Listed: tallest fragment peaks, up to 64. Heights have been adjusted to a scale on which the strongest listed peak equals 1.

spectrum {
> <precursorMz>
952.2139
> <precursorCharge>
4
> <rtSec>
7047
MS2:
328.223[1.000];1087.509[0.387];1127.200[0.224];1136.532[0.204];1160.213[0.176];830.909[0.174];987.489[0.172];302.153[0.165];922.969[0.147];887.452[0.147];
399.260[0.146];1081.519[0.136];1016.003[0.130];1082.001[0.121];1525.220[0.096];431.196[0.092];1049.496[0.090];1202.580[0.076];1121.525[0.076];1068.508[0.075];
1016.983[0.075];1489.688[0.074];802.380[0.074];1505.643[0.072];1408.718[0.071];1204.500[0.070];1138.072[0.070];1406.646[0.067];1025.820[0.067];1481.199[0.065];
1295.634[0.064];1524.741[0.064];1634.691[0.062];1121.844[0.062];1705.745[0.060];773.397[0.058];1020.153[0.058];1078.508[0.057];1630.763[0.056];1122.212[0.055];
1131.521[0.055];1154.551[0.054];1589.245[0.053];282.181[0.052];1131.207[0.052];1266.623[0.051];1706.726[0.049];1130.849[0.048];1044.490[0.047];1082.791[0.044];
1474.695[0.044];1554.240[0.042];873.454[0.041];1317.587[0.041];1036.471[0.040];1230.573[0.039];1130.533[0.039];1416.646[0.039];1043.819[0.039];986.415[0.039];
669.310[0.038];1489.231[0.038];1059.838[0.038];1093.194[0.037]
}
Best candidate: MAVESGNLSLHGVLHDIAEGMLEQYDHQAGGFAPIV
Confidence: 99%
Competing matches: none
Mods: none; Theoretical neutral mass: 3804.8240 Da; Precursor mass error: +0.7 ppm; Explained intensity: 64%
Ion assignments: y3 (328.223), y4 (399.260), y19^2 (1016.983), b3 (302.153), b4 (431.196), b8 (802.380), b13 (1295.634), b14 (1408.718), b15^2 (773.397), b16^2 (830.909), b17^2 (887.452), b18^2 (922.969), b19^2 (987.489), b20^2 (1016.003), b21^2 (1081.519), b22^2 (1138.072), b23^2 (1202.580), b24^2 (1266.623), b28^3 (1025.820), b29^3 (1049.496), b30^3 (1068.508), b31^2 (1630.763), b31^3 (1087.509), b32^3 (1136.532), b33^3 (1160.213), API internal (282.181)

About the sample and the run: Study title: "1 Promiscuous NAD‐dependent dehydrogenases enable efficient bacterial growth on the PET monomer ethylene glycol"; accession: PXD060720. In terms of species, the sample is from Paracoccus denitrificans SD1. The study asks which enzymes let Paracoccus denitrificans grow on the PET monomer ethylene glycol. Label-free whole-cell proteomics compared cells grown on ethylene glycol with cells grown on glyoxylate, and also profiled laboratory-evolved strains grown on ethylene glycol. Cleavage enzyme: trypsin. Which instrument and fragmentation? Orbitrap Exploris 480 and HCD.